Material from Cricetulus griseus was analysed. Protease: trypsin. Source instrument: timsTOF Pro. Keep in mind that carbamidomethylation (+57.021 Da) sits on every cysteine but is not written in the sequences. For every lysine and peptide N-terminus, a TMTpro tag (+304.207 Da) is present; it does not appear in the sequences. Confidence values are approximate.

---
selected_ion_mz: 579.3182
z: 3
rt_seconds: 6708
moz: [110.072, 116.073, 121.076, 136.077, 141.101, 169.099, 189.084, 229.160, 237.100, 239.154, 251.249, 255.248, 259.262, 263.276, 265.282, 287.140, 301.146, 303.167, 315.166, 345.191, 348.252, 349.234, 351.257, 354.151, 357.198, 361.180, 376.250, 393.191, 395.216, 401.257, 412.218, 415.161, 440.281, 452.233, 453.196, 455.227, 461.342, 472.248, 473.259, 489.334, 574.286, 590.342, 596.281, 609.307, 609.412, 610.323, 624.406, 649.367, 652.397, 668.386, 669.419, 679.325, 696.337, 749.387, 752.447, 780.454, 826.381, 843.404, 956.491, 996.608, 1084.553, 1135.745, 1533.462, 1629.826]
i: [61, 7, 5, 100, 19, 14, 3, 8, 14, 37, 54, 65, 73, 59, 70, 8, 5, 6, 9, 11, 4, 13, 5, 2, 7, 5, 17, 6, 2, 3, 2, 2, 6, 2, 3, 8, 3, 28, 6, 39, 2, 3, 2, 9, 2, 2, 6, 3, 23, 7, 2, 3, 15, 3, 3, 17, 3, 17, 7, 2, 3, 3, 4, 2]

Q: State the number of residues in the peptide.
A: Length: 12 residues.

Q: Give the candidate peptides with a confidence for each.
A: ALYQLFSHPAER
Confidence in the match: 0.99

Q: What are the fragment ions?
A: 472.248: y4, 609.307: y5, 696.337: y6, 843.404: y7, 956.491: y8, 1084.553: y9, 376.250: b1, 489.334: b2, 652.397: b3, 780.454: b4, 455.227: y4-NH3, 826.381: y7-NH3, 348.252: a1, 461.342: a2, 624.406: a3, 110.072: Imm-H, 136.077: Imm-Y

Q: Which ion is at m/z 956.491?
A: m/z 956.491 = y8; the last 8 residues (LFSHPAER), charge 1+.

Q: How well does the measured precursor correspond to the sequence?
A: Calc. m/z 579.3199, error -2.9 ppm.

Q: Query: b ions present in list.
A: b1, b2, b3 and b4.

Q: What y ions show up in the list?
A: y4, y5, y6, y7, y8 and y9.